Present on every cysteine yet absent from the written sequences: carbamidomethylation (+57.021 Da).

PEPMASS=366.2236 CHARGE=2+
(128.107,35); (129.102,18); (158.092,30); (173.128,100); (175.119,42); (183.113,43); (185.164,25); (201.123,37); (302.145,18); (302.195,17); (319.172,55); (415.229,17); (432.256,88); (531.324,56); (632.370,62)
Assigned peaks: {"a2": 173.128, "y4": 432.256, "y6": 632.370, "y5": 531.324, "y3": 319.172, "b2-H2O": 183.113, "y1": 175.119, "b2": 201.123, "y1-NH3": 158.092, "y3-NH3": 302.145, "y4-NH3": 415.229}
Match: VTVLGSR, 95%
Formula: C31H58N10O10
Calculated monoisotopic mass: 730.4337 Da
Precursor mass error: -1.5 ppm
Intensity explained: 85%
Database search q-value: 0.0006
From protein: Solute carrier family 15 member 2 (Slc15a2, Q63424)
Position in protein: 428-434
Species: Rattus norvegicus
Order not fixed by the main ion series: G5-S6

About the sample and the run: The sample was sourced from Rattus norvegicus. Scent marks, urine or clitoral gland extracts diluted in 25 mM ammonium bicarbonate, in-solution trypsin digestion; nanoLC C18 (50 cm) 3-40% acetonitrile gradient, Q Exactive or Q Exactive HF, DDA top-10 HCD, label-free quantification. Recorded for this sample: method: nanoLC-MS/MS, data-dependent acquisition, label-free. The proteins underwent trypsin digestion.